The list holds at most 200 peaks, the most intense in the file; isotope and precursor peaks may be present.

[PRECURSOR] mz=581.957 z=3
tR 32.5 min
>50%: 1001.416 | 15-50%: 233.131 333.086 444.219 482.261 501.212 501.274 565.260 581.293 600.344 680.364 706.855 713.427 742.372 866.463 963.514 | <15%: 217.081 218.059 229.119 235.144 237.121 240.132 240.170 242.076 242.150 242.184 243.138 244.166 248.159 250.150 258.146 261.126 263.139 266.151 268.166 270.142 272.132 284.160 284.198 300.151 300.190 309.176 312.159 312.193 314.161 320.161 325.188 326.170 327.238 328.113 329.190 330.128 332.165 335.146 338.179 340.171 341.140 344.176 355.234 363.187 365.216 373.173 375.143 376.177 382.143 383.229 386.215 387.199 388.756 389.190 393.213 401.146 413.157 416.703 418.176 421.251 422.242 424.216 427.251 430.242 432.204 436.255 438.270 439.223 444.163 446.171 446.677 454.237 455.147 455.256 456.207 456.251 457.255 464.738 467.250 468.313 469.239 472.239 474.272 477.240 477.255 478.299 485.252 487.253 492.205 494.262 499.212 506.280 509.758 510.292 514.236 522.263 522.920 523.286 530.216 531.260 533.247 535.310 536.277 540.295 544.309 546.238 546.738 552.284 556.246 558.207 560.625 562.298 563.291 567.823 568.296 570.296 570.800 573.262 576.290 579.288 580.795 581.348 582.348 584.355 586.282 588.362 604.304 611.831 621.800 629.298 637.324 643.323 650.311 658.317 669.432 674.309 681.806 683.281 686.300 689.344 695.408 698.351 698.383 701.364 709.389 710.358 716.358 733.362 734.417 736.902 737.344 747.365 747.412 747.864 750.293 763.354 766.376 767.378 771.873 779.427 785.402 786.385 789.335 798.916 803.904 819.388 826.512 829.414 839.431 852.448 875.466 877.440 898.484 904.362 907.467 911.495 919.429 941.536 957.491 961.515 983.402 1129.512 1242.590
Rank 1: M[Oxidation]LAGLLKPDDTEGPDR [0.99]
Theoretical neutral mass: 1742.8509 Da
Share of listed intensity explained: 35%
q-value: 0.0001
Protein: ABC transporter E family member 2 (ABCE2, Q8LPJ4)
Residues: 393-408
Taxon: Arabidopsis thaliana
Precursor neutral mass: 1742.849 Da
Stretches of unproven order: G4-L5, P14-R16
What each peak is: 233.131 a2; 242.150 int(LAG); 261.126 b2; 268.166 b3-CH4SO; 272.132 y2-H2O; 284.198 int(GLL); 325.188 b4-CH4SO; 328.113 int(PDD); 332.165 b3; 355.234 int(LAGL); 387.199 y3; 438.270 b5-CH4SO; 444.219 y4; 456.207 int(KPDD); 492.205 y9-H2O 2+; 501.212 y9 2+; 558.207 int(PDDTE); 560.625 p-CH4SO 3+; 565.260 y10 2+; 573.262 y5; 621.800 y11 2+; 674.309 y6; 706.855 y13 2+; 733.362 y14-H2O 2+; 742.372 y14 2+; 789.335 y7; 798.916 y15 2+; 904.362 y8; 983.402 y9-H2O; 1001.416 y9; 1129.512 y10; 1242.590 y11

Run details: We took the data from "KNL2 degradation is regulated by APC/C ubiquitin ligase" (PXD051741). Species sampled: Arabidopsis thaliana. Experimental condition: extract: IgG bead affinity purification, in-gel tryptic digest. The proteins were cleaved with trypsin. Instrument: maXis.